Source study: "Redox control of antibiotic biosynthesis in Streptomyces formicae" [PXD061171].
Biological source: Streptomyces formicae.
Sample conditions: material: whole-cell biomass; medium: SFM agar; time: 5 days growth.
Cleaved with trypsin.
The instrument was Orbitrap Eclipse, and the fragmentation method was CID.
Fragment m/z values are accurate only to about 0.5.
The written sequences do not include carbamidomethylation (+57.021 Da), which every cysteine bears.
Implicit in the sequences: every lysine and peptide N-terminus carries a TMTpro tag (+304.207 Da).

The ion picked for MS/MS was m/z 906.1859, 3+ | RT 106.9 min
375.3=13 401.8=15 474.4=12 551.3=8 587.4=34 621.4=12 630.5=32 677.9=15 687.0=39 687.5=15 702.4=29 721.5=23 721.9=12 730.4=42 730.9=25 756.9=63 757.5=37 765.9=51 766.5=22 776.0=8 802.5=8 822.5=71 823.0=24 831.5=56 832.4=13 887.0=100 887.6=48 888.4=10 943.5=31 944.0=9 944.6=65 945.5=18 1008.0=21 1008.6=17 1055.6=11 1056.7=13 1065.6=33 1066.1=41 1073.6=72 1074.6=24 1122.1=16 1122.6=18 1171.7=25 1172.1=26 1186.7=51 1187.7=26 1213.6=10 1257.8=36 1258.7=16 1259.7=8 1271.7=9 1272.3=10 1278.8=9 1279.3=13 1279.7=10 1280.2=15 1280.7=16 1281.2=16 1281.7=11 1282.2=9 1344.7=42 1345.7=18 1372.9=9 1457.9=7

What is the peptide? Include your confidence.
LRLDEVAGTLSALEIEDLVTVR
Chance of being right: 99%

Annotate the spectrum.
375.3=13 [y(3)] 401.8=15 [b(4)++] 474.4=12 [y(4)] 551.3=8 [b(7)++] 587.4=34 [y(5)] 621.4=12 [?] 630.5=32 [b(9)++] 677.9=15 [?] 687.0=39 [b(10)++] 687.5=15 [b(3)] 702.4=29 [y(6)] 721.5=23 [?] 721.9=12 [?] 730.4=42 [b(11)++] 730.9=25 [?] 756.9=63 [b(12)-H2O++] 757.5=37 [?] 765.9=51 [b(12)++] 766.5=22 [?] 776.0=8 [?] 802.5=8 [b(4)] 822.5=71 [b(13)++] 823.0=24 [?] 831.5=56 [y(7)] 832.4=13 [y(7) iso1] 887.0=100 [b(14)++] 887.6=48 [?] 888.4=10 [?] 943.5=31 [b(15)++] 944.0=9 [?] 944.6=65 [y(8)] 945.5=18 [y(8) iso1] 1008.0=21 [b(16)++] 1008.6=17 [?] 1055.6=11 [y(9)-H2O] 1056.7=13 [?] 1065.6=33 [b(17)++] 1066.1=41 [?] 1073.6=72 [y(9)] 1074.6=24 [y(9) iso1] 1122.1=16 [b(18)++] 1122.6=18 [?] 1171.7=25 [?] 1172.1=26 [b(19)++] 1186.7=51 [y(10)] 1187.7=26 [y(10) iso1] 1213.6=10 [?] 1257.8=36 [y(11)] 1258.7=16 [y(11) iso1] 1259.7=8 [b(9)] 1271.7=9 [b(21)++] 1272.3=10 [?] 1278.8=9 [?] 1279.3=13 [?] 1279.7=10 [?] 1280.2=15 [?] 1280.7=16 [?] 1281.2=16 [?] 1281.7=11 [?] 1282.2=9 [?] 1344.7=42 [y(12)] 1345.7=18 [y(12) iso1] 1372.9=9 [b(10)] 1457.9=7 [y(13)]

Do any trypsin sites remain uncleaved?
It contains 1, located after R2.

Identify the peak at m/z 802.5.
Peak at m/z 802.5, assigned b(4): the first 4 residues (LRLD), charge 1+.